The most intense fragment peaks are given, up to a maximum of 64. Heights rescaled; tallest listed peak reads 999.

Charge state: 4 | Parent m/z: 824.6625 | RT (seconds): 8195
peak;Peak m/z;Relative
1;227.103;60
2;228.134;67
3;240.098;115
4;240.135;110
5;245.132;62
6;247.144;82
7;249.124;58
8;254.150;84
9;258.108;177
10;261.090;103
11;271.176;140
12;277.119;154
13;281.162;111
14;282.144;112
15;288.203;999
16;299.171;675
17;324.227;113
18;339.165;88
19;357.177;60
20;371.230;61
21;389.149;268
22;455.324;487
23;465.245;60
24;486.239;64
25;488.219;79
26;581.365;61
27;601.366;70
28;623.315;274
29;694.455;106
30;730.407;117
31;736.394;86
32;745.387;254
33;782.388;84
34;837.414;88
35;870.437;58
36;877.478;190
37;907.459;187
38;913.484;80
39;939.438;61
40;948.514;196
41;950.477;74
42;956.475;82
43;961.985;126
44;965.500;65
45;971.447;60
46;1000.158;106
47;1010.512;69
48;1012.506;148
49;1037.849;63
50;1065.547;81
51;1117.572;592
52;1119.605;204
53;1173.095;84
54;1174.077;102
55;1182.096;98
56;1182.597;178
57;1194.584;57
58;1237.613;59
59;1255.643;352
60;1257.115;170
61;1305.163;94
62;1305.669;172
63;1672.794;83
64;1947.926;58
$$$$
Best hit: NALMEQVFEPLTHLC[Carbamidomethyl]QEHGLAFEVVDLR (99%)
Mods: carbamidomethylation on C15; Calculated monoisotopic mass: 3294.6166 Da; Error: +1.3 ppm; Matched intensity: 67%; Backbone bonds with an ion: 13 of 27; Source protein: NACHT domain-containing protein (NEMVEDRAFT_v1g94204, A7RUS0); Residues: 20-47
Explained peaks: y2 = 288.203, b3 = 299.171, y19++ = 1117.572, y21++ = 1255.643, internal MEQ = 389.149, y19+++ = 745.387, y8 = 948.514, y7 = 877.478, y20++ M+1 = 1182.597, internal EQ = 258.108, y22++ M+1 = 1305.669, internal FE = 277.119, y17++ = 1012.506, a3 = 271.176, y16++ = 961.985, y6 = 730.407, internal EQ-H2O = 240.098, b3-NH3 = 282.144, b3-H2O = 281.162, internal ME = 261.090, y20++ = 1182.096, y22++ = 1305.163, y21+++ = 837.414, internal EQV-H2O = 339.165, y20-H2O++ = 1173.095, y14 = 1672.794, internal VF = 247.144, internal MEQV = 488.219, y5 = 601.366, internal QV = 228.134, internal LM = 245.132, internal EP = 227.103, internal EQV = 357.177, internal FE-CO = 249.124, y22+++ = 870.437

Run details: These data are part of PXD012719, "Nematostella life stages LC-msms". Source species: Nematostella vectensis. Peptides were produced with trypsin as the protease. Instrument: Q Exactive; fragmentation: HCD.